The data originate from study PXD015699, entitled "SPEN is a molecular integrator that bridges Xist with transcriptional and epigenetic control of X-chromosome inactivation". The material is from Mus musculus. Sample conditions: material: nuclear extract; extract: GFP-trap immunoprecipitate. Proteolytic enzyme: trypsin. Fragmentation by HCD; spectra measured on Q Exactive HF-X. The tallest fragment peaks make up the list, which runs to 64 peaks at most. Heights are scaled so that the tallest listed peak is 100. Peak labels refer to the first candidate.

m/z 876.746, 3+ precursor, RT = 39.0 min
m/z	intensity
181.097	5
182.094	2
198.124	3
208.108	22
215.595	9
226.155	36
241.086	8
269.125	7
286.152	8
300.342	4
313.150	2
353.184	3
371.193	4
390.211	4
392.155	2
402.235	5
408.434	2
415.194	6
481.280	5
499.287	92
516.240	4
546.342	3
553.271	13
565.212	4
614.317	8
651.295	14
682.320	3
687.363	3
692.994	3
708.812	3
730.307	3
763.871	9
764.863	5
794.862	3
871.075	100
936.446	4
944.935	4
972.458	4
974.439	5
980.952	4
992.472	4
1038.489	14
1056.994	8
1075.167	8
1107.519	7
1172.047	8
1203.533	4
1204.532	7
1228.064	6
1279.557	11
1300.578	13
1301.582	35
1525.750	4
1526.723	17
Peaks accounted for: 390.211 y3 | 553.271 y4 | 682.320 y5 | 974.439 y7 | 1279.557 y10 | 708.812 y11 2+ | 1056.994 y17 2+ | 1107.519 y18 2+ | 1172.047 y19 2+ | 286.152 b2 | 415.194 b3 | 516.240 b4 | 1038.489 b17 2+ | 1204.532 y9-H2O | 269.125 b2-NH3 | 871.075 precursor-NH3 3+
Matches: {"ERETPPRFAQHGTFEYEYSQR": "90%"}
Chemical formula: C116H166N34O37
Explained intensity: 36%
Bond coverage: 9 of 20
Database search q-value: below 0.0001
Measured neutral mass: 2627.216 Da